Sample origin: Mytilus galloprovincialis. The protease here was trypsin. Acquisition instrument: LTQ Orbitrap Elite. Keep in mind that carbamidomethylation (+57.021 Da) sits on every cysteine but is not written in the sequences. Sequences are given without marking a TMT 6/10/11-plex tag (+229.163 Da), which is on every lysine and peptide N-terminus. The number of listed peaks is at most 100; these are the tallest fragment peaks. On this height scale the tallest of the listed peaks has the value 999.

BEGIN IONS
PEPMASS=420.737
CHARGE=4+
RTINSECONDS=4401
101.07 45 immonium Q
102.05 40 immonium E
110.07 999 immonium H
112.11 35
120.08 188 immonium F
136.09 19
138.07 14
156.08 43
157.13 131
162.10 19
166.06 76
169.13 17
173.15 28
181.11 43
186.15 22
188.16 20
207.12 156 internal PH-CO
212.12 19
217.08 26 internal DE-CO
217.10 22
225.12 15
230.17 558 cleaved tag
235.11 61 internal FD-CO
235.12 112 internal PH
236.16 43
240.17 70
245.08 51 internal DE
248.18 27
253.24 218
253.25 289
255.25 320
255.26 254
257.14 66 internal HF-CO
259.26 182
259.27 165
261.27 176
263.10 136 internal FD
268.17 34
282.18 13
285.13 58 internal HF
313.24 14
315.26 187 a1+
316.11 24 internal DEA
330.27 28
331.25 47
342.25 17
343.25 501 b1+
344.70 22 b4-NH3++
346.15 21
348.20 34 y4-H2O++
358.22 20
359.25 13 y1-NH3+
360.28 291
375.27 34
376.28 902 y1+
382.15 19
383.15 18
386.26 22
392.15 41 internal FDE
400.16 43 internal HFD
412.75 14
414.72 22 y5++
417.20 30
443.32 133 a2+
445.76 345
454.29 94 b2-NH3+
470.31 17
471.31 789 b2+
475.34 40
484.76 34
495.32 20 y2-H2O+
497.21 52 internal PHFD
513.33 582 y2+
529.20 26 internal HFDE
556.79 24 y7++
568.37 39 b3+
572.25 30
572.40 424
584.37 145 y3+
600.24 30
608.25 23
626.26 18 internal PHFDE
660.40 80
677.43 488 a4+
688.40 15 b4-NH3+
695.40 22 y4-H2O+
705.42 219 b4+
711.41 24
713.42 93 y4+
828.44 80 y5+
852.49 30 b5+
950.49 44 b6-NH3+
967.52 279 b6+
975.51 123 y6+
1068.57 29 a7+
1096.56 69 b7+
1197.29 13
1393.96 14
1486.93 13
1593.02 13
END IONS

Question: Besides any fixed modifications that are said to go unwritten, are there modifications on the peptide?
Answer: Nope.

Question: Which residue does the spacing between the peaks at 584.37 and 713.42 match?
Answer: The match is glutamate (E): gap 129.05, residue mass 129.04.

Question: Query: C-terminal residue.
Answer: That is lysine (K).

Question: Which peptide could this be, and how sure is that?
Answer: LQPHFDEAHK - confident, 99%